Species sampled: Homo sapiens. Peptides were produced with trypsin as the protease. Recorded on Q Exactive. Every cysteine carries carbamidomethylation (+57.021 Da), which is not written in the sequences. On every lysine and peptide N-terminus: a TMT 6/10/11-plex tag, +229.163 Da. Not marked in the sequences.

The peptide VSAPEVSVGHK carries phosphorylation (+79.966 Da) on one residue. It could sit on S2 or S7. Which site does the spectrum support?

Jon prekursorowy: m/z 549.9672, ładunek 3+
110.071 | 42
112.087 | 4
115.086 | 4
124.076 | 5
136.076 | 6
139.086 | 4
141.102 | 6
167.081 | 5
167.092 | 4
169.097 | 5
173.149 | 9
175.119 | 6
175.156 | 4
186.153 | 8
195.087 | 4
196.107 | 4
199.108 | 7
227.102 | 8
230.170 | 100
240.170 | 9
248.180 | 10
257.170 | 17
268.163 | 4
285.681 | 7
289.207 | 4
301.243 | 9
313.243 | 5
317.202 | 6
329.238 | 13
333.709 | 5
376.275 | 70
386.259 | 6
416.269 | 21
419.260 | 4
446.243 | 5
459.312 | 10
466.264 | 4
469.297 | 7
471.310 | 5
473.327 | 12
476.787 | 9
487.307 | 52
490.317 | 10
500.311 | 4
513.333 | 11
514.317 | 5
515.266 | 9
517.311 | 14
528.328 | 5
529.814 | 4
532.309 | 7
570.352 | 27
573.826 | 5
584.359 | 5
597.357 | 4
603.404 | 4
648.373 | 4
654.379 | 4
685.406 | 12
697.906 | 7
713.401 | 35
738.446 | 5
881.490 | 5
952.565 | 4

For b2 at 416.269, b3 at 487.307 and b5 at 713.401, S7 gives a match and placement on S2 gives none. Modified at S7: VSAPEVS[+79.9663]VGHK.

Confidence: 99%
Assignments:
ion	m/z
intact tag	230.170
y1	376.275
b3	487.307
H immonium	110.071
b5	713.401
y3	570.352
b2	416.269
y2(2+)	257.170
parent-H3PO4(3+)	517.311
b1	329.238
a5	685.406
y2	513.333
a3	459.312
a1	301.243
internal PE	227.102
y8-H3PO4(2+)	532.309
b3-H2O	469.297
internal PE-CO	199.108
y3(2+)	285.681
internal AP-CO	141.102
internal AP	169.097
b4	584.359
y5-H3PO4	738.446
b7-H3PO4	881.490
internal GH-CO	167.092
y6-H3PO4(2+)	419.260
internal GH	195.087